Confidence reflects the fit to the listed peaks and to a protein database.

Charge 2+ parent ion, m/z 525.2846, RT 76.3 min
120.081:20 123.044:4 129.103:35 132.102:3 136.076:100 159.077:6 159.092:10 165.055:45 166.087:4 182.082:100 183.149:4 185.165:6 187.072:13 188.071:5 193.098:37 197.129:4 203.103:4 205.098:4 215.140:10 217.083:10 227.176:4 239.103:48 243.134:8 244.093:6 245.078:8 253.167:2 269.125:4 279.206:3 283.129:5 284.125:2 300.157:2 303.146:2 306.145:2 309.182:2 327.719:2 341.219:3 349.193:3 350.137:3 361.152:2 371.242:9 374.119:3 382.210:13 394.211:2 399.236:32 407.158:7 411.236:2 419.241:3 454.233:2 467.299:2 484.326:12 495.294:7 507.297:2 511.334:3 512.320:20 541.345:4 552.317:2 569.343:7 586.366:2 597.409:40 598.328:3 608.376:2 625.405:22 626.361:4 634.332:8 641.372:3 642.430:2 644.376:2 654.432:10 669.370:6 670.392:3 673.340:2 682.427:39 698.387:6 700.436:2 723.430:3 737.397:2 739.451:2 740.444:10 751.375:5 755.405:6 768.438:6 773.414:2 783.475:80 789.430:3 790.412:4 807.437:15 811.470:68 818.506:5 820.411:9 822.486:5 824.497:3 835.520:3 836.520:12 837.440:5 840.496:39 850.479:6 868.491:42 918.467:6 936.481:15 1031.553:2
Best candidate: LERLLGEGY (confidence 99%)
Mods: none
Chemical formula: C47H76N12O15
Calculated mass: 1048.5553 Da
Precursor error: -0.6 ppm
Peak assignments:
imm. Y: 136.076
int GE-CO: 159.077
y1+: 182.082
int GE: 187.072
a2+: 215.140
int LL: 227.176
y2+: 239.103
b2+: 243.134
int GEG: 244.093
int LGE: 300.157
y3-H2O+: 350.137
a3+: 371.242
b3-NH3+: 382.210
b3+: 399.236
y4-H2O+: 407.158
a4+: 484.326
b4-NH3+: 495.294
b4+: 512.320
a5+: 597.409
b5-NH3+: 608.376
b5+: 625.405
a6+: 654.432
b6+: 682.427
a7+: 783.475
y7-H2O+: 789.430
y7-NH3+: 790.412
y7+: 807.437
b7+: 811.470
a8+: 840.496
b8-H2O+: 850.479
b8+: 868.491
y8-H2O+: 918.467
y8+: 936.481

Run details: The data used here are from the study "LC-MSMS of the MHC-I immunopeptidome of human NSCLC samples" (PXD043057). Sample: Homo sapiens. Experimental condition: material: lung tumor tissue; clinical group: non-small cell lung carcinoma; extract: MHC class I immunoprecipitation (W6/32), eluted peptides. Digestion protocol: none (no protease). Mass spectrometer: orbitrap.